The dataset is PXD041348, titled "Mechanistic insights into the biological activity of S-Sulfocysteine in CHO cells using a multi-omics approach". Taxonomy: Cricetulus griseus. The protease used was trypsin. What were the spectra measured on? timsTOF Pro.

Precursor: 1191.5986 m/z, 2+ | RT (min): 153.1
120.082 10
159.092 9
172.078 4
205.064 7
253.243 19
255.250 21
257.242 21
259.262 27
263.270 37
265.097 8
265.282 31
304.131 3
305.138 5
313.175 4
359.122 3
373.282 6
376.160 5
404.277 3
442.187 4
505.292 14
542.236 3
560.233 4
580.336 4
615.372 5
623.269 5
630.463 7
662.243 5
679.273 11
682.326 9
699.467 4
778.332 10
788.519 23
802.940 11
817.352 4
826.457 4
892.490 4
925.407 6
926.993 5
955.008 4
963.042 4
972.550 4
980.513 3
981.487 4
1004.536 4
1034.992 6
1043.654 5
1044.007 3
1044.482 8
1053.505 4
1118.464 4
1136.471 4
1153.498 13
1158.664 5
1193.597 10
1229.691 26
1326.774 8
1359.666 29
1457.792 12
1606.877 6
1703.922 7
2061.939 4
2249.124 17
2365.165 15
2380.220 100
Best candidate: [TMTpro]-VIISAPSADAPMFVM[Oxidation]GVNQD
Estimated probability: 99%
Mods: a TMTpro tag on the N-terminus and oxidation on M15; Chemical formula: C98[13C]7H169N23[15N]2O33S2; Calculated mass: 2381.1932 Da; Precursor mass error: -4.4 ppm; Intensity explained: 27%; Bonds covered: 11 of 19; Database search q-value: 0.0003; Stretches of unproven order: S4-A5, P6-A8, M15-Q19
Labelled peaks:
120.082 imm(F)
304.131 internal VM[Oxidation]G
359.122 y3-NH3
404.277 b1
630.463 b3
662.243 y6-NH3
679.273 y6
699.467 b4-H2O
778.332 y7
788.519 b5
925.407 y8
1043.654 b8
1136.471 y10-NH3
1153.498 y10
1158.664 b9
1229.691 b10
1326.774 b11
1457.792 b12
1703.922 b14
2249.124 b19